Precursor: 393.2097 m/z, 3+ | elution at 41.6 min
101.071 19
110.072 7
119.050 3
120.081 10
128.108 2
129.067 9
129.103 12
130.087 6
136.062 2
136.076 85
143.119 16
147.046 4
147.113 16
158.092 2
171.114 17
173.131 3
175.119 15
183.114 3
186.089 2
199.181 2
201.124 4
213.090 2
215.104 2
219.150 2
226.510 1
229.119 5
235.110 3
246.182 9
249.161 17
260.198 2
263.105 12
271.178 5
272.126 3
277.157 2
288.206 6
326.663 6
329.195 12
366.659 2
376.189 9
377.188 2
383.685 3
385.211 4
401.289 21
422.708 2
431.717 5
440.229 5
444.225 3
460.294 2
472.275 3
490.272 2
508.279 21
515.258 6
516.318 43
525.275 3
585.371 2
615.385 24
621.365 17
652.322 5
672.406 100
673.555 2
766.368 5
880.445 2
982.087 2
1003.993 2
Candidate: GAGILNHADGPR
Certainty: almost certain
Modified residues: none
Formula: C49H80N18O16
Monoisotopic mass: 1176.6000 Da
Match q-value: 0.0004
Source protein: Acetolactate synthase catalytic subunit, mitochondrial (ILV2, P07342)
Position in protein: 307-318
Precursor neutral mass: 1176.607 Da
Cleavage: one end was not made by the enzyme
Residues whose order the peaks leave open: G1-A2, G10-P11
Assigned peaks: y1 at 175.119, y3 at 329.195, y4 at 444.225, y5 at 515.258, y6 at 652.322, y6(2+) at 326.663, y7 at 766.368, y7(2+) at 383.685, y8(2+) at 440.229, y10(2+) at 525.275, b2 at 129.067, b3 at 186.089, y8-NH3(2+) at 431.717, a2 at 101.071, a3 at 158.092, immonium H at 110.072

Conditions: The sample material stems from Saccharomyces cerevisiae. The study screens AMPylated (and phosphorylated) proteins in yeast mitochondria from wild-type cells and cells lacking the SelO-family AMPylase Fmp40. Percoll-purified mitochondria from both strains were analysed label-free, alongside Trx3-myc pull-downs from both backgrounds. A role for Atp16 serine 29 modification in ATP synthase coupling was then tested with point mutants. The sample: material: mitochondria; genotype: fmp40 deletion; method: Orbitrap Exploris 480, DDA positive mode. Proteins were digested with trypsin. Fragmentation was carried out by HCD.